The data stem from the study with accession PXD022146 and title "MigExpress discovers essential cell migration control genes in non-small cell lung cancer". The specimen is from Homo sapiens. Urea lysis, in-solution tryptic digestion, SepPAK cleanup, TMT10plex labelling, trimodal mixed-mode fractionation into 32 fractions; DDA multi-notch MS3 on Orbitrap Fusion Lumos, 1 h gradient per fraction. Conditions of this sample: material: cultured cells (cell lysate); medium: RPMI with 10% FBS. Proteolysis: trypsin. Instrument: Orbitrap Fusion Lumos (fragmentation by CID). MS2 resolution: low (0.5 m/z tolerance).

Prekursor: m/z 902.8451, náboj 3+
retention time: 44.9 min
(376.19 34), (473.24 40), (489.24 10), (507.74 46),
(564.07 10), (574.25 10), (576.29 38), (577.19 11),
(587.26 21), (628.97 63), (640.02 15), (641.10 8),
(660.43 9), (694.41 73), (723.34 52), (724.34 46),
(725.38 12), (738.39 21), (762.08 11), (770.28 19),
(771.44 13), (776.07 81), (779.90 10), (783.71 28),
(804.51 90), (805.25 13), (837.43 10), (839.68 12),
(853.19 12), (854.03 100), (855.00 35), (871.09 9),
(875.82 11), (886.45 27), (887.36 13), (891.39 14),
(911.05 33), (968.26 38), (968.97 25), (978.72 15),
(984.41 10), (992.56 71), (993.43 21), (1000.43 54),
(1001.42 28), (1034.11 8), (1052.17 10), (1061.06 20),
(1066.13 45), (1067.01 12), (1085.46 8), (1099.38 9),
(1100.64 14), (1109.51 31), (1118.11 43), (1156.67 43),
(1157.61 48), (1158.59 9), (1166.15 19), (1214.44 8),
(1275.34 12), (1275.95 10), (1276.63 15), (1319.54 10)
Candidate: [TMT6plex]-K[TMT6plex]IAQDLEMYGVNYFSIK[TMT6plex] 99%
Calculated monoisotopic mass: 2705.5071 Da
Error: +2.4 ppm
Intensity explained: 62%
Cleavages seen: 13 of 16
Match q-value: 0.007
Organism: Homo sapiens
Precursor neutral mass: 2705.513 Da
Ion assignments: 376.19 = y1, 489.24 = y2, 507.74 = b5(2+), 576.29 = y3, 577.19 = y3 iso1, 587.26 = b1, 628.97 = b7(2+), 660.43 = y9(2+), 694.41 = b8(2+), 723.34 = y4, 776.07 = b9(2+), 804.51 = b10(2+), 854.03 = b11(2+), 886.45 = y5, 887.36 = y5 iso1, 911.05 = b12(2+), 968.26 = y14(2+), 992.56 = b13(2+), 1000.43 = y6, 1001.42 = y6 iso1, 1066.13 = b14(2+), 1100.64 = b15-H2O(2+), 1109.51 = b15(2+), 1156.67 = y8, 1166.15 = b16(2+), 1319.54 = y9